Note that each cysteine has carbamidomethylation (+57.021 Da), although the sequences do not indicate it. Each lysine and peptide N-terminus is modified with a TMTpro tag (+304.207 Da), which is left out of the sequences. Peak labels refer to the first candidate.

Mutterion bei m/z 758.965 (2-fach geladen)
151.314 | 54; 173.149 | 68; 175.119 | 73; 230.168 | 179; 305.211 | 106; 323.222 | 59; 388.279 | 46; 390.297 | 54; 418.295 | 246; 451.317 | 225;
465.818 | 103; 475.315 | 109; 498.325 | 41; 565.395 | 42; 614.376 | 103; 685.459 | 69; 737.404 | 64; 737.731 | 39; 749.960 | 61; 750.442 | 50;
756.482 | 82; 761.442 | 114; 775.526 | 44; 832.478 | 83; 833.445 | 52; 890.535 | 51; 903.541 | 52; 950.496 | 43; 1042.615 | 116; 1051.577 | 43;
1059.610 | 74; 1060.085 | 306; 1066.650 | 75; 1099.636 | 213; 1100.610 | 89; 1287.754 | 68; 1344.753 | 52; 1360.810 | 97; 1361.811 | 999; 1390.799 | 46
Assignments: {"305.211": "tag ion", "390.297": "a1", "418.295": "b1", "451.317": "y1", "475.315": "b2", "614.376": "y2", "685.459": "b4", "749.960": "parent-H2O++", "750.442": "parent-NH3++", "756.482": "b5", "761.442": "y3", "832.478": "y4", "903.541": "b6", "1042.615": "y6", "1099.636": "y7"}
Ranking:
#1 LGPLAFYK, 99%
Modifications: only the fixed ones
Formula: C62[13C]14H119N11[15N]4O16
Theoretical neutral mass: 1515.9310 Da
Explained intensity: 37%
Bond coverage: 6 of 7
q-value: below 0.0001
Residues the ladder does not order: P3-L4

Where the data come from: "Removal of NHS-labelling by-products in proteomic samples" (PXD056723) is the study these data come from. The study's record names Homo sapiens and Bos taurus. Sample details: strain: Expi293; material: cell line tryptic peptides; treatment: Tris quench. Cleavage enzyme: trypsin. Precursors were fragmented using HCD; instrument: Orbitrap Ascend.